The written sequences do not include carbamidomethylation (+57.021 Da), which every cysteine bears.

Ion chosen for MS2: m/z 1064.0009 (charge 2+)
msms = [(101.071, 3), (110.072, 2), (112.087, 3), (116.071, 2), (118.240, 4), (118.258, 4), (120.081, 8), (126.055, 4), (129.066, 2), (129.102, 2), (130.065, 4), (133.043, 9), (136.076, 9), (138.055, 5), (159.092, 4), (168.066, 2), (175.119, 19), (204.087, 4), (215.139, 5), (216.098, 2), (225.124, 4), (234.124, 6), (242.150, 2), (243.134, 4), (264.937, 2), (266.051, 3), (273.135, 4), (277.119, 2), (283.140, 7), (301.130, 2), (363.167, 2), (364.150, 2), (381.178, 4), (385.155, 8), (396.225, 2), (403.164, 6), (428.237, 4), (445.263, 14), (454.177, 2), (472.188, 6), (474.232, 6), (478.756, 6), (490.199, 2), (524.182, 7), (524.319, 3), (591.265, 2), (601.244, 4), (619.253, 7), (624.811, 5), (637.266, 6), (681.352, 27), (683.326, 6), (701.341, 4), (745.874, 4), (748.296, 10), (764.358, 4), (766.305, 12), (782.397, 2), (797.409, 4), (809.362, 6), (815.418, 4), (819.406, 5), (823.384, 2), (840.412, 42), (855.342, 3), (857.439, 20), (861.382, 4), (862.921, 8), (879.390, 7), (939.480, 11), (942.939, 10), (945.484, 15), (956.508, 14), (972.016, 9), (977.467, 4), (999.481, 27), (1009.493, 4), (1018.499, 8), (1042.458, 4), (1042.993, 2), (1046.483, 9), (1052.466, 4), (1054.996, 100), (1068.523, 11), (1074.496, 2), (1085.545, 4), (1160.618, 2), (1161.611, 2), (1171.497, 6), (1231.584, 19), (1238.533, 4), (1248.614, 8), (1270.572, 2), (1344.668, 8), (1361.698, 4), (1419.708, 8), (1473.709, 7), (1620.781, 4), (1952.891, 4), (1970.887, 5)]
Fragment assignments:
175.119	y1 +R
445.263	y3 +NR
857.439	y6 +PWE
956.508	y7 +V
1085.545	y8 +E
1248.614	y9 +Y
624.811	y9(2+)
1361.698	y10 +I
681.352	y10(2+)
745.874	y11(2+) +E
819.406	y12(2+) +F
862.921	y13(2+) +S
942.939	y14(2+) +C
999.481	y15(2+) +L
243.134	b2 +Q[Deamidated]L
403.164	b3 +C
490.199	b4 +S
637.266	b5 +F
766.305	b6 +E
879.390	b7 +I
1042.458	b8 +Y
1171.497	b9 +E
1270.572	b10 +V
1952.891	b15
428.237	y3-NH3
840.412	y6-NH3
939.480	y7-NH3
1068.523	y8-NH3
1231.584	y9-NH3
1344.668	y10-NH3
1473.709	y11-NH3
1620.781	y12-NH3
225.124	b2-H2O
385.155	b3-H2O
472.188	b4-H2O
619.253	b5-H2O
748.296	b6-H2O
861.382	b7-H2O
215.139	a2
1054.996	p-H2O(2+)
277.119	internal-FE
364.150	internal-SFE
524.182	internal-CSFE
683.326	internal-PWENR
112.087	imm R-NH3
120.081	imm F
133.043	imm C(cam)
136.076	imm Y
159.092	imm W
Peptide call: Q[Deamidated]LCSFEIYEVPWENRR [99%]
PTMs: deamidation on Q1
Precursor mass error: -0.9 ppm
Bonds covered: 12 of 15
Protein: Cystatin-SN (CST1, P01037)
Protein's organism: Homo sapiens
Neutral mass: 2125.987 Da
Residues whose order the peaks leave open: P11-E13, N14-R15

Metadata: The sample was obtained from Homo sapiens. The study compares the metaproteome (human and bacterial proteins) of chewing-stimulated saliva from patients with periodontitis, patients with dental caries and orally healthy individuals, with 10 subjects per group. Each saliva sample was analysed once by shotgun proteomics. The digesting enzyme was trypsin. These are HCD spectra.